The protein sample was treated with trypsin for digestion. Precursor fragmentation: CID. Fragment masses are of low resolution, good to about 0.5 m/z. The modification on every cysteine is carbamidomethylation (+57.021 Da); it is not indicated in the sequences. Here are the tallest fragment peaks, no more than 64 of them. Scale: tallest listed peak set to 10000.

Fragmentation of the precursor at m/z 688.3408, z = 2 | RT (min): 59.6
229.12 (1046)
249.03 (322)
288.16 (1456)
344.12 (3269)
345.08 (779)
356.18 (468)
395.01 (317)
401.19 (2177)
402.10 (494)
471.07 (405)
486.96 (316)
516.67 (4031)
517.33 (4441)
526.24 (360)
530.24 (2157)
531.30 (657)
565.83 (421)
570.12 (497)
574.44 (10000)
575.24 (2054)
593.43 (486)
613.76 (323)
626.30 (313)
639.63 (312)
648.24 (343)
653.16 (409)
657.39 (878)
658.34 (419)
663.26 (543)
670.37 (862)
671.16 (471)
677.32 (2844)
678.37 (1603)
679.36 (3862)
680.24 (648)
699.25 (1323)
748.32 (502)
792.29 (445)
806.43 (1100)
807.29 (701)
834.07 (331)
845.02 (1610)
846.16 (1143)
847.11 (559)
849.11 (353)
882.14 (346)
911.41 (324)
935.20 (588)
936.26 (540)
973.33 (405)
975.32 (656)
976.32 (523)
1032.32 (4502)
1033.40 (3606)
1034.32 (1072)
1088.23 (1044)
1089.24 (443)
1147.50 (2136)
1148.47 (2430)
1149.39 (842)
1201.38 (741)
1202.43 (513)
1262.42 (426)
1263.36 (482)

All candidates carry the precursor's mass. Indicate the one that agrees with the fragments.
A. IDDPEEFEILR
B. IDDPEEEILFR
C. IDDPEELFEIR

A - IDDPEEFEILR. Looking at matched b and y ions, we get 19 for A, 13 for B and 15 for C.

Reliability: 99%
Identified fragments:
229.12	b2
288.16	y2
344.12	b3
401.19	y3
402.10	y3 13C
516.67	y8^2+
530.24	y4
531.30	y4 13C
570.12	b5
574.44	y9^2+
677.32	y5
678.37	y5 13C
679.36	p-H2O^2+
699.25	b6
806.43	y6
807.29	y6 13C
975.32	b8
1032.32	y8
1033.40	y8 13C
1147.50	y9
1201.38	b10
1202.43	b10 13C